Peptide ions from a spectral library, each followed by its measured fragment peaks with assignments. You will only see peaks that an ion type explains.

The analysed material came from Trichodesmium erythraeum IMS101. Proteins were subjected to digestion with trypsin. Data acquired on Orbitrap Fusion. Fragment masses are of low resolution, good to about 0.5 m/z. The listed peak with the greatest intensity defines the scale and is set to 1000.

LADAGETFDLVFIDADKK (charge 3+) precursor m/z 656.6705
(129.1 | 276) <y1-H2O>, (157.1 | 534) <a2>,
(185.1 | 337) <b2>, (258.1 | 156) <y2-NH3>,
(275.2 | 417) <y2>, (300.1 | 271) <b3>,
(373.1 | 96) <y3-NH3>, (390.1 | 155) <y3>,
(461.2 | 248) <y4>, (462.2 | 79) <y4 13C>,
(557.2 | 88) <b6>, (576.2 | 570) <y5>,
(577.3 | 235) <y5 13C>, (689.3 | 377) <y6>,
(706.3 | 80) <y12²⁺>, (818.3 | 86) <y7-H2O>,
(836.4 | 1000) <y7>, (837.4 | 642) <y7 13C>,
(920.3 | 120) <b9>, (921.4 | 84) <b9 13C>,
(935.4 | 432) <y8>, (936.4 | 313) <y8 13C>,
(1048.5 | 267) <y9>, (1049.5 | 186) <y9 13C>,
(1163.5 | 325) <y10>, (1310.6 | 170) <y11>,
(1411.7 | 122) <y12>
Posterior probability: 99%